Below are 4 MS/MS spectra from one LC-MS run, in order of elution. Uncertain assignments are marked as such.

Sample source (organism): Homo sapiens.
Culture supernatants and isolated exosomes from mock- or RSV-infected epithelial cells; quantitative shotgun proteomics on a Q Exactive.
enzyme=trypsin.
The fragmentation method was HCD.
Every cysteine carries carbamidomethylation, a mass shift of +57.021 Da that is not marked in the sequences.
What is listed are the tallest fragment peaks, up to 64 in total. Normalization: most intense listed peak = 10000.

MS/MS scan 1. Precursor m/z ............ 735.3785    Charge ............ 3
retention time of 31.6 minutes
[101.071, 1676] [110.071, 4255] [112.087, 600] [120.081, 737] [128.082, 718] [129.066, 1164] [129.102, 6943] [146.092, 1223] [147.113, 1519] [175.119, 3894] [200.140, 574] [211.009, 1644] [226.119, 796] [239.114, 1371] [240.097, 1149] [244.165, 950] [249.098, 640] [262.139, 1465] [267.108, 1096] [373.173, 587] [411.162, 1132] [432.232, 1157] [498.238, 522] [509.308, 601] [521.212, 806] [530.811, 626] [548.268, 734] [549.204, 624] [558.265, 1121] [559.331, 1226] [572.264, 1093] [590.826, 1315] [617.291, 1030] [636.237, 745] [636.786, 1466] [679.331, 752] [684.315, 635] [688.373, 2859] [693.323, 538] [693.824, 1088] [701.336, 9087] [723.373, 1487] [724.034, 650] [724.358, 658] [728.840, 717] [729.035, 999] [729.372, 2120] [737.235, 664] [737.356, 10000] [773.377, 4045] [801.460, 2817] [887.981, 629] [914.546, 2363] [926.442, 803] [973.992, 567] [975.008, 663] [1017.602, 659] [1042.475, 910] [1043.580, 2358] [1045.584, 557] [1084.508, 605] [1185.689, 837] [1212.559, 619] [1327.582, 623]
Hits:
#1 QQGDHSLKEHELLEQQKR picked at isotope +1 (90%)
Cleavages seen: 9 of 17
Fragment assignments: y1 +R at 175.119, y4 +QQK at 559.331, y5 +E at 688.373, y6 +L at 801.460, y7 +L at 914.546, y8 +E at 1043.580, y9^2 +H at 590.826, y14^2 at 887.981, y16^2 +GD at 973.992, b2-H2O at 239.114, b2-NH3 at 240.097, b4-H2O at 411.162, b5-NH3 at 549.204, b6-NH3 at 636.237, b10-NH3^2 at 572.264, b11-NH3^2 at 636.786, b12-NH3^2 at 693.323, a1 at 101.071, parent-H2O^3 at 729.035, parent-NH3^3 at 729.372, imm H at 110.071, imm R-NH3 at 112.087, b12-NH3^2 isotope at 693.824

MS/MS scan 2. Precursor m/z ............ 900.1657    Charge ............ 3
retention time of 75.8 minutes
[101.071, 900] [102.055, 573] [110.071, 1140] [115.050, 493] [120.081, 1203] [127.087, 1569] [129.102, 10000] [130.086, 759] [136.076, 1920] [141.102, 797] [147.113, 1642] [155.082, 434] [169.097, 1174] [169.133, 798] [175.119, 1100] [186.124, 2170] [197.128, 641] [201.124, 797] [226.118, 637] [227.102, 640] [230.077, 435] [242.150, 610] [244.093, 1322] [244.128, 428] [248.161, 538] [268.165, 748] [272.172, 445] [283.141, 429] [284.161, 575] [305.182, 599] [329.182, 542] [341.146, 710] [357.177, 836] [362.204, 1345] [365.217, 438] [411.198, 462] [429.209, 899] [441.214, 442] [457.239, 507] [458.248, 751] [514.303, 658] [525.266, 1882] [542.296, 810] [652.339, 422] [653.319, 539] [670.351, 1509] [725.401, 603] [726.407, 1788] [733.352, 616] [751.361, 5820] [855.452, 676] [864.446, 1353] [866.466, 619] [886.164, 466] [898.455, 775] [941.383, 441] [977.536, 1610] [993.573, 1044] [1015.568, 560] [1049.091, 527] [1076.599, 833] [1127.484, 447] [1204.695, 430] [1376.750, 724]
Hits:
#1 GKGGEIQPVSVK[Carbamyl]VGDKVLLPEYGGTK (95%)
Mass error: +1.9 ppm; Cleavages seen: 16 of 25
Fragment assignments: y1 +K at 147.113, y2 +T at 248.161, y3 +G at 305.182, y4 +G at 362.204, y5 +Y at 525.266, y7 +PE at 751.361, y8 +L at 864.446, y9 +L at 977.536, y10 +V at 1076.599, y11 +K at 1204.695, y13 +GD at 1376.750, b2 +GK at 186.124, b5 +GGE at 429.209, b6 +I at 542.296, b7 +Q at 670.351, b9 +PV at 866.466, y1-H2O at 129.102, y1-NH3 at 130.086, y7-H2O at 733.352, b2-NH3 at 169.097, b3-NH3 at 226.118, b4-NH3 at 283.141, b5-H2O at 411.198, b7-H2O at 652.339, b7-NH3 at 653.319, int. GG at 115.050, int. PV-CO at 169.133, int. PV at 197.128, int. PE at 227.102, int. IQ at 242.150, int. GGE at 244.093, int. DK at 244.128, int. PVS at 284.161, int. GGEI at 357.177, imm Q at 101.071, imm E at 102.055, imm Y at 136.076

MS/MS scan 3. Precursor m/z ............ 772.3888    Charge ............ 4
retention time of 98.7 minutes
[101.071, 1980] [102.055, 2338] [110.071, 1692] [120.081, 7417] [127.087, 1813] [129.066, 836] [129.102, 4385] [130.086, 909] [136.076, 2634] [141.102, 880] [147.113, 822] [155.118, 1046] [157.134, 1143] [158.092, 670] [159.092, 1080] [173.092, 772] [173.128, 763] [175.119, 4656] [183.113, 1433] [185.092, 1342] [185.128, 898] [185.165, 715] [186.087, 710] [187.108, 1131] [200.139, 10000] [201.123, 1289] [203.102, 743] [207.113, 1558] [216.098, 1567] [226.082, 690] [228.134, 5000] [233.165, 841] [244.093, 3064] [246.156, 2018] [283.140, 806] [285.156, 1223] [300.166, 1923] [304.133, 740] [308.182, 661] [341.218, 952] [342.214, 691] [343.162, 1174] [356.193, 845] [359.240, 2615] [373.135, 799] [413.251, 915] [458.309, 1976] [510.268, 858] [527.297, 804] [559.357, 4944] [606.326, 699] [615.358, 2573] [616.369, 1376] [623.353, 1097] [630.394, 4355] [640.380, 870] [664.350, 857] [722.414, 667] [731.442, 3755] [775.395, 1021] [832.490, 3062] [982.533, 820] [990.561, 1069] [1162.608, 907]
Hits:
#1 NIGAK[Carbamyl]LVQDVANNTNEEAGDGTTTATVLAR (95%)
#2 [Carbamyl]-NIGAKLVQDVANNTNEEAGDGTTTATVLAR (5%)
The doubt is over which residue is modified.
Mass error: -0.5 ppm; Cleavages seen: 16 of 29
Fragment assignments (first sequence): y1 +R at 175.119, y2 +A at 246.156, y3 +L at 359.240, y4 +V at 458.309, y5 +T at 559.357, y6 +A at 630.394, y7 +T at 731.442, y8 +T at 832.490, y10 +GT at 990.561, y12 +GD at 1162.608, b2 +NI at 228.134, b3 +G at 285.156, b4 +A at 356.193, b5 +K[Carbamyl] at 527.297, b6 +L at 640.380, b9 +VQD at 982.533, y1-NH3 at 158.092, y3-NH3 at 342.214, b5-NH3 at 510.268, b6-NH3 at 623.353, b7-NH3 at 722.414, a2 at 200.139, int. GA at 129.066, int. LA-CO at 157.134, int. TA at 173.092, int. TV-CO at 173.128, int. TV-H2O at 183.113, int. TT-H2O at 185.092, int. LA at 185.128, int. AN at 186.087, int. TV at 201.123, int. TT at 203.102, int. NT at 216.098, int. QD at 244.093, int. GAK[Carbamyl] at 300.166, int. LVQ at 341.218, int. VQD at 343.162, int. NEE at 373.135, int. IGAK[Carbamyl] at 413.251, imm Q at 101.071, imm E at 102.055

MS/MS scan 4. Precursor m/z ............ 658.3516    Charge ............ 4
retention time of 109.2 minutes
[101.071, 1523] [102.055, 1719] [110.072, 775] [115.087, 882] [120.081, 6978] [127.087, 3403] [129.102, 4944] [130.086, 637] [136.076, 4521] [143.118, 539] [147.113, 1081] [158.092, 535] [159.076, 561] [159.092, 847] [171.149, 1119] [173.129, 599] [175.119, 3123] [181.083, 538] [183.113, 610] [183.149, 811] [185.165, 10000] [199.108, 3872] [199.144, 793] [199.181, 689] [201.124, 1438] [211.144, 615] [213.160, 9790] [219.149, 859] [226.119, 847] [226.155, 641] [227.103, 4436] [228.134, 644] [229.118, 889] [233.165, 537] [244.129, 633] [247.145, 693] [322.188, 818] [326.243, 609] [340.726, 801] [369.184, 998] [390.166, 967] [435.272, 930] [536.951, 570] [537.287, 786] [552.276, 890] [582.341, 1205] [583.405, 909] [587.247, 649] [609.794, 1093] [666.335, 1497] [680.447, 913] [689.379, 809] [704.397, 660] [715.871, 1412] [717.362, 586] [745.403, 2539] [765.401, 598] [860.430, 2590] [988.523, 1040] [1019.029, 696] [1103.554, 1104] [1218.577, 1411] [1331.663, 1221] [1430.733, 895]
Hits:
#1 [Carbamyl]-VLLPEYGGTKVVLDDKDYFLFR (75%)
#2 VLLPEYGGTK[Carbamyl]VVLDDKDYFLFR (20%)
The doubt is over which residue is modified.
Fragment assignments (first sequence): y1 +R at 175.119, y2 +F at 322.188, y3 +L at 435.272, y4 +F at 582.341, y5 +Y at 745.403, y6 +D at 860.430, y7 +K at 988.523, y8 +D at 1103.554, y8^2 at 552.276, y9 +D at 1218.577, y9^2 at 609.794, y10 +L at 1331.663, y10^2 at 666.335, y11 +V at 1430.733, y11^2 at 715.871, y12^2 +V at 765.401, y1-NH3 at 158.092, a1 at 115.087, int. PEY at 390.166, imm E at 102.055, imm F at 120.081, imm Y at 136.076